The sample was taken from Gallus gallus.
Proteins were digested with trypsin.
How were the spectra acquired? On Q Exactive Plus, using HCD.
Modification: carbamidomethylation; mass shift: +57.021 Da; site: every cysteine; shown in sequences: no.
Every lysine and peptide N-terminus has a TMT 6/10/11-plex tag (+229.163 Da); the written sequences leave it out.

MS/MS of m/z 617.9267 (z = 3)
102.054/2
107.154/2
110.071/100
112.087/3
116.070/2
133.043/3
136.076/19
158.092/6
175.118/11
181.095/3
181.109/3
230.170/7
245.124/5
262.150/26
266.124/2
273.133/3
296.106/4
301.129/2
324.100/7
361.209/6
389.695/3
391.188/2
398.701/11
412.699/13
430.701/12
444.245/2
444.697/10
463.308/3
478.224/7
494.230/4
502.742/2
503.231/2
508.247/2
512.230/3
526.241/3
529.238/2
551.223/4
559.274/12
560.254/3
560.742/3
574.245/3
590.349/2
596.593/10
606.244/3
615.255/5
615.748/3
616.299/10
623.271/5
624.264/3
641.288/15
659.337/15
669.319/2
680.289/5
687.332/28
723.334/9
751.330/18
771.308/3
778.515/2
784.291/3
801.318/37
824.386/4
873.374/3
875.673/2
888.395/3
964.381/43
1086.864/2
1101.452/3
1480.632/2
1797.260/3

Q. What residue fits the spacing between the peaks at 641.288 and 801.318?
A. The match is cysteine (C) with carbamidomethylation: gap 160.030, residue mass 160.031.

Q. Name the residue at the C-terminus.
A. R = arginine.

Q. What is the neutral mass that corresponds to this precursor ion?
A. 1850.758 Da, i.e. (m/z − 1.00728) × 3.

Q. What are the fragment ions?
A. 175.118: y1 +R, 262.150: y2 +S, 478.224: y4 +SE, 641.288: y5 +Y, 801.318: y6 +C, 964.381: y7 +Y, 551.223: y8^2+ +H, 615.255: y10^2+ +GA, 361.209: b1 +M, 508.247: b2 +M[Oxidation], 623.271: b3 +N[Deamidated], 680.289: b4 +G, 751.330: b5 +A, 888.395: b6 +H, 444.697: b6^2+, 606.244: b8^2+ +YC, 158.092: y1-NH3, 245.124: y2-NH3, 624.264: y5-NH3, 784.291: y6-NH3, 444.245: b2-CH4SO, 559.274: b3-CH4SO, 616.299: b4-CH4SO, 687.332: b5-CH4SO, 824.386: b6-CH4SO, 723.334: a5, 596.593: precursor-CH4SO^3+, 266.124: internal-GAH, 273.133: internal-HY-CO, 296.106: internal-YC-CO, 301.129: internal-HY, 324.100: internal-YC, 102.054: imm. E, 110.071: imm. H, 112.087: imm. R-NH3, 133.043: imm. C(cam), 136.076: imm. Y, 230.170: cleaved tag

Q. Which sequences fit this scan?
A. MM[Oxidation]N[Deamidated]GAHYCYSESR [98%]

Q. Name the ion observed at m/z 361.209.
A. m/z 361.209 = b1; the first residue (M), charge 1+.

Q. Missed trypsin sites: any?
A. No site was missed.